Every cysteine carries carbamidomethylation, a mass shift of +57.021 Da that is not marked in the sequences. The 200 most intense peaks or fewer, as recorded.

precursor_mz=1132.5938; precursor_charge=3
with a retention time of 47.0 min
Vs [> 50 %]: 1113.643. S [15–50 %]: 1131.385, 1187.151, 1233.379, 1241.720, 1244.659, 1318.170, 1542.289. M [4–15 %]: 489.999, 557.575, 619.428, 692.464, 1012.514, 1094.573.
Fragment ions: 1113.643 = y11, 1241.720 = y12 +K, 1187.151 = y23++, 1244.659 = y24++ +D, 1318.170 = y25++ +F, 1542.289 = y29++
Best match: AAGLSLTM(+15.99)FDAIVSADAFEN(+0.98)LKPAPDIFLAAAK - 0.45

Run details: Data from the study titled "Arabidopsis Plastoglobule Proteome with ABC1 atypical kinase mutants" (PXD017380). organism=Arabidopsis thaliana. Conditions of this sample: strain: Col-0; time: 2.5 weeks growth; medium: soil, 16 hour photoperiod. The digest was prepared with trypsin. Run on Q Exactive.